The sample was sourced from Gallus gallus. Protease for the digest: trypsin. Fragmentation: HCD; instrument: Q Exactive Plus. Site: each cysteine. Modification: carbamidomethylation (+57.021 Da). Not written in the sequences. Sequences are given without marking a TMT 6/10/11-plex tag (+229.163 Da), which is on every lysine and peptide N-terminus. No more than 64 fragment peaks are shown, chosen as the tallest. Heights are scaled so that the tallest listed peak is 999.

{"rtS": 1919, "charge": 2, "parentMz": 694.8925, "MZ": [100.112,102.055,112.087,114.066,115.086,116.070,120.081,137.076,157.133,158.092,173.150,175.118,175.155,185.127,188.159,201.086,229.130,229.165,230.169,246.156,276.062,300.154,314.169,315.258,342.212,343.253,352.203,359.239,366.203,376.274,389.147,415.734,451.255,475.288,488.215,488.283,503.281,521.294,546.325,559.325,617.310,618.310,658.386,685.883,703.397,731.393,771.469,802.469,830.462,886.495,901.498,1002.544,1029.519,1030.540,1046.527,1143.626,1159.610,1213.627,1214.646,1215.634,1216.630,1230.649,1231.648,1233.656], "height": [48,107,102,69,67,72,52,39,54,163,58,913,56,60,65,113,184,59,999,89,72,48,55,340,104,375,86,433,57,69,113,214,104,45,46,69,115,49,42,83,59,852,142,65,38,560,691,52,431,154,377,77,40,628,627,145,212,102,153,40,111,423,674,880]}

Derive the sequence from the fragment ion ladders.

Precursor record: m/z 694.8925 | charge 2+ | neutral mass 1387.770 Da.

The y ions, taken from the C-terminus, build up from water plus a proton (19.018):
y1 175.118: +156.100 = R
y2 246.156: +71.038 = A
y3 359.239: +113.083 = L/I
y4 488.283: +129.044 = E
y6 658.386: +170.103 = a mass that would fit A + V, or G + L/I
y7 771.469: +113.083 = L/I
y8 886.495: +115.026 = D
y9 1046.527: +160.032 = C(+57.02)
Between the last y ion and the whole peptide (MH+): 342.25 = L/I with the terminal +229.16

From the N-terminus, the b series, with one proton (1.007) as its origin:
b1 343.253: +342.246 = L/I with the terminal +229.16
b2 503.281: +160.028 = C(+57.02)
b3 618.310: +115.029 = D
b4 731.393: +113.083 = L/I
b5 830.462: +99.069 = V
b6 901.498: +71.036 = A
b7 1030.540: +129.042 = E
b8 1143.626: +113.086 = L/I
(MH+ - H2O) less the final b ion: 227.14 = a mass that would fit A + R, or L/I + N, or Q + V

The peptide comes out as ICDIVAELAR, calculated mass 1387.770 Da. These steps cannot tell L from I.

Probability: 0.99
Interpreted peaks:
230.17 intact tag
175.12 y_1
618.31 b_3
771.47 y_7
1030.54 b_7
1046.53 y_9
731.39 b_4
359.24 y_3
830.46 b_5
901.50 b_6
343.25 b_1
315.26 a_1
229.13 y_2-NH3
158.09 y_1-NH3
886.50 y_8
1143.63 b_8
658.39 y_6
503.28 b_2
201.09 int. AE
389.15 int. CDI
102.06 immonium E
342.21 y_3-NH3
112.09 immonium R-NH3
246.16 y_2
1002.54 a_7
276.06 int. CD
488.28 y_4
685.88 parent-H2O^2
185.13 int. LA
314.17 int. AEL
157.13 int. LA-CO
802.47 a_5
300.15 int. VAE
488.22 int. CDIV
475.29 a_2
703.40 a_4